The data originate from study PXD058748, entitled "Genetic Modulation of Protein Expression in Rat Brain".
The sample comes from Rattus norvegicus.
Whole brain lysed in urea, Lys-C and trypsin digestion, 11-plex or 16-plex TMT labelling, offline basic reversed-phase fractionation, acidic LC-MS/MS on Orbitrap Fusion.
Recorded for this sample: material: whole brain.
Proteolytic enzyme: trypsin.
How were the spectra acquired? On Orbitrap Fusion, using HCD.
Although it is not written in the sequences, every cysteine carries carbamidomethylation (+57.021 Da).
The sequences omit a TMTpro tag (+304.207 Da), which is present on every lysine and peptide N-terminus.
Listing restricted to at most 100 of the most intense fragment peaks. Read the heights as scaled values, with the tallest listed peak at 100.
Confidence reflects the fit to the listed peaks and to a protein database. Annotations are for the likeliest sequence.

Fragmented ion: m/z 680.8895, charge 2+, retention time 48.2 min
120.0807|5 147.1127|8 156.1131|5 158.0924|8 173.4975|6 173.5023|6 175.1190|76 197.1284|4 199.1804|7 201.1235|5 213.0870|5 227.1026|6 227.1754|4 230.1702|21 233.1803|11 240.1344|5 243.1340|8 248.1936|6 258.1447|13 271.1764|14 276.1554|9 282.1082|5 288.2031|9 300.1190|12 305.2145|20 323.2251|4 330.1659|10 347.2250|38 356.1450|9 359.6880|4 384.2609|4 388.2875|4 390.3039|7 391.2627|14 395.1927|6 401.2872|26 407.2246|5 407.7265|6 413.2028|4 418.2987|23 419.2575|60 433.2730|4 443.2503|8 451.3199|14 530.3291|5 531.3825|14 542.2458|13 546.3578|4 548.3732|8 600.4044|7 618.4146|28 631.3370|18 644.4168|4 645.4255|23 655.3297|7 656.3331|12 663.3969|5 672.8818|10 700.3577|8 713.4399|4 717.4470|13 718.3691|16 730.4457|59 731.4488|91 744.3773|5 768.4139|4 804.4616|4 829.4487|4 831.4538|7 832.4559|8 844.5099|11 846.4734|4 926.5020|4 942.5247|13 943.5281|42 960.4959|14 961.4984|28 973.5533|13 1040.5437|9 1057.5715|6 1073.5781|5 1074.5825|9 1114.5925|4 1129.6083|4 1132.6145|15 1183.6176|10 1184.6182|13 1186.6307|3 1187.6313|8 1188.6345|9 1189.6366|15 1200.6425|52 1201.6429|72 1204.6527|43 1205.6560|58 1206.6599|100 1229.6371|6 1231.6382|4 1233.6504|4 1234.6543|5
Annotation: 175.1190 y1+, 288.2031 y2+, 401.2872 y3+, 530.3291 y4+, 730.4457 y6+, 942.5247 y8+, 419.2575 b1+, 631.3370 b3+, 718.3691 b4+, 831.4538 b5+, 960.4959 b6+, 1073.5781 b7+, 158.0924 y1-NH3+, 271.1764 y2-NH3+, 384.2609 y3-NH3+, 700.3577 b4-H2O+, 391.2627 a1+, 282.1082 int PDS-H2O, 300.1190 int PDS, 330.1659 int SLE, 413.2028 int PDSL, 443.2503 int SLEL, 542.2458 int PDSLE, 655.3297 int PDSLEL, 305.2145 cleaved tag
Best hit: NPDSLELIR 0.99
Modifications: only the fixed ones; Chemical formula: C53[13C]7H102N14[15N]2O19; Calculated monoisotopic mass: 1359.7683 Da; Precursor error: -2.8 ppm; Backbone bonds with an ion: 7 of 8; From protein: Argininosuccinate lyase (Asl, P20673); Protein positions: 289-297; Measured neutral mass: 1359.764 Da